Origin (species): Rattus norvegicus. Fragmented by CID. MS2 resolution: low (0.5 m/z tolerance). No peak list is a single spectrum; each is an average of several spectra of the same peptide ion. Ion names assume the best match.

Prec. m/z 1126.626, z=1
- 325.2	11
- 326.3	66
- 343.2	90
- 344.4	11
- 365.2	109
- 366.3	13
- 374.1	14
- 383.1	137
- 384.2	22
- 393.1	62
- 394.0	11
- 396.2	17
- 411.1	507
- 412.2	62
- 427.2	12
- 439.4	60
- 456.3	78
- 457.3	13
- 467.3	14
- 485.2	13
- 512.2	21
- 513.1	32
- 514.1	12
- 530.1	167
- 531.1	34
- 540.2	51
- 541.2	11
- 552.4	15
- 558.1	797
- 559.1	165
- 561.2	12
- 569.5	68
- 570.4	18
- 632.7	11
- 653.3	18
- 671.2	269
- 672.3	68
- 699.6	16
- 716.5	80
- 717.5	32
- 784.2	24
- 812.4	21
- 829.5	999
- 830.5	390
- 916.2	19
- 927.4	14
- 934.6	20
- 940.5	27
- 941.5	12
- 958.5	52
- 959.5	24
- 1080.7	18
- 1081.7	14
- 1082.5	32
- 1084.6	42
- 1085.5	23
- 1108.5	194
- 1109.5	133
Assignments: 343.2 = y3 +PAR, 829.5 = y7, 958.5 = y8 +E, 411.1 = b4, 558.1 = b5 +F, 671.2 = b6 +L, 540.2 = b5-H2O, 530.1 = a5, 1108.5 = prec-H2O, 412.2 = b4 iso1, 541.2 = b5-H2O iso1, 559.1 = b5 iso1, 672.3 = b6 iso1, 830.5 = y7 iso1, 959.5 = y8 iso1
Rank 1: Q(-17.03)GEIFLLPAR 0.99
Calculated monoisotopic mass: 1125.6182 Da
Matched intensity: 73%
Backbone bonds with an ion: 6 of 9
Species: Rattus norvegicus